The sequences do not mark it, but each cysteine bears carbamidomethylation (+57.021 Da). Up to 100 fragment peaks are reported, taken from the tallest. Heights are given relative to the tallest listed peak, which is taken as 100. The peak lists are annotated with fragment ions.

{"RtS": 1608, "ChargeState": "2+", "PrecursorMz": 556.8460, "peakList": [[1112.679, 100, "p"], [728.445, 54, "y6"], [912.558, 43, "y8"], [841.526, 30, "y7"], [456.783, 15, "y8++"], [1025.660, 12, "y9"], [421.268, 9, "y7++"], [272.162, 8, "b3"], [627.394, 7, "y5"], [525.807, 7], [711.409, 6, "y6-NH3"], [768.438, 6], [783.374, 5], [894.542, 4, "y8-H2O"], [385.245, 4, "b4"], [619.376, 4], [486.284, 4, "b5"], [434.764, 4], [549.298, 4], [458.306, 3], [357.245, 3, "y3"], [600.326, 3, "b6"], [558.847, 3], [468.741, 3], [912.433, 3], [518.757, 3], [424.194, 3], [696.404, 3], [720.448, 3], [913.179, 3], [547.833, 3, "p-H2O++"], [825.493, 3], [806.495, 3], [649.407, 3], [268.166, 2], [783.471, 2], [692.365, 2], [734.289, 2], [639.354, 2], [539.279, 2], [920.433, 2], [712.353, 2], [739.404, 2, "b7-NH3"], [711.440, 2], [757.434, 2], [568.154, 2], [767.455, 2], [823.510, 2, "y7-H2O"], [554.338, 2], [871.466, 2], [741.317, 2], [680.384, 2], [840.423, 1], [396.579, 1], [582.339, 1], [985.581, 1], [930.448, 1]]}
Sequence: SLAITNRPIK
Confidence: 99%
Chemical formula: C49H89N15O14; Precursor error: +5.5 ppm; Explained intensity: 75%; Bond coverage: 7 of 9; Protein match: Aminopeptidase (SAMN05444388_11423, A0A1M5UJM0)

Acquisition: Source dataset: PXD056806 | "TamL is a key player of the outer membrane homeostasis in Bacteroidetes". Species sampled: Flavobacterium johnsoniae. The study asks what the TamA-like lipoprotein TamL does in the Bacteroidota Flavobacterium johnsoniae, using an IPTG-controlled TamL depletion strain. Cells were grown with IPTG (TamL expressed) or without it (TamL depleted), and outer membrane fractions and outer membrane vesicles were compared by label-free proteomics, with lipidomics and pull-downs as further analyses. Recorded for this sample: medium: CYE medium. The digesting enzyme was trypsin. Source instrument: timsTOF Pro.